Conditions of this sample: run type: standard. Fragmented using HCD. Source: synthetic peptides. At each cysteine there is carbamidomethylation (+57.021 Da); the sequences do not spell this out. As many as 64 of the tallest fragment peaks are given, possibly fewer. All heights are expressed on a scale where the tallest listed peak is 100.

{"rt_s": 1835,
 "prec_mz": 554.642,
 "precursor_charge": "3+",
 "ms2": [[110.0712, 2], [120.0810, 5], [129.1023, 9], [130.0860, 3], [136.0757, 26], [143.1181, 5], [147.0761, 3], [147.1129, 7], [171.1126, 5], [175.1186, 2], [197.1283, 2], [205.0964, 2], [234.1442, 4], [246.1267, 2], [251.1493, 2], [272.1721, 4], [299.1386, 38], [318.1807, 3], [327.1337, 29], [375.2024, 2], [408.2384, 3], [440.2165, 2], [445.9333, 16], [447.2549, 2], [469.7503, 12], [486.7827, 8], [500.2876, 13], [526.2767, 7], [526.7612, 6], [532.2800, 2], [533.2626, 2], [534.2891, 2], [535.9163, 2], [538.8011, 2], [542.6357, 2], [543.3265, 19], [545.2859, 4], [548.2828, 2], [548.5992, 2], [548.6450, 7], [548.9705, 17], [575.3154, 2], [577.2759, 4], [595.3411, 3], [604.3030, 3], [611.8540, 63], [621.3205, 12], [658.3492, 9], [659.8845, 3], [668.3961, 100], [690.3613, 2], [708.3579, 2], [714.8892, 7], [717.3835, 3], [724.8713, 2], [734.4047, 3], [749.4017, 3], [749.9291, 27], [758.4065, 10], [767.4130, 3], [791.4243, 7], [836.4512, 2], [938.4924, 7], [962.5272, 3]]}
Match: YYIHLQRINNLSK, 99%
Modified residues: none; Elemental formula: C76H120N22O20; Monoisotopic mass: 1660.9049 Da; Share of listed intensity explained: 75%; Bonds covered: 9 of 12; Measured neutral mass: 1660.904 Da; Order not fixed by the main ion series: Q6-I8
Peak identities:
668.3961,y11++
611.8540,y10++
299.1386,a2
327.1337,b2
749.9291,y12++
136.0757,immonium Y
543.3265,y9++
548.9705,prec-NH3+++
445.9333,y11+++
500.2876,y12+++
758.4065,b12++
658.3492,b10++
129.1023,y1-H2O
486.7827,y8++
714.8892,b11++
147.1129,y1
234.1442,y2
577.2759,b4
408.2384,y10+++
659.8845,y11-NH3++
130.0860,y1-NH3
749.4017,b12-H2O++
251.1493,int IH
690.3613,b5
110.0712,immonium H
440.2165,b3
575.3154,y5